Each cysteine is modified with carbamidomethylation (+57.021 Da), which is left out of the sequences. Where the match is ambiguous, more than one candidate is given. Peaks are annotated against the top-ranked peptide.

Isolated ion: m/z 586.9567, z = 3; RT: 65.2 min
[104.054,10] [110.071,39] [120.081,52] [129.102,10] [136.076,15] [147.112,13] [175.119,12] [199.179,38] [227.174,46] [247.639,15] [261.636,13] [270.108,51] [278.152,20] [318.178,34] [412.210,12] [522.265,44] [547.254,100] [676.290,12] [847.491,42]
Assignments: 104.054 [imm. M]; 110.071 [imm. H]; 120.081 [imm. F]; 129.102 [y1-H2O]; 147.112 [y1]; 261.636 [b5(2+)]; 270.108 [int(PGD)]; 278.152 [y2]; 318.178 [b6(2+)]; 412.210 [b8(2+)]; 522.265 [b5]; 547.254 [y5]; 676.290 [y6]
Suggested sequence: PSVTHLMGLFEPGDMK
Probability: 0.90
Mods: none | Elemental formula: C78H123N19O23S2 | Share of listed intensity explained: 71% | Backbone bonds with an ion: 7 of 15 | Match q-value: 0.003

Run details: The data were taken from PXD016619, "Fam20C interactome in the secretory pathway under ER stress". The origin of the sample is Homo sapiens. Sample details: strain: HepG2; material: cells; genotype: FLAG-tagged Fam20C overexpression; extract: anti-FLAG immunoprecipitation, in-gel digest. The digestion used trypsin. Fragmentation by HCD; spectra measured on Q Exactive.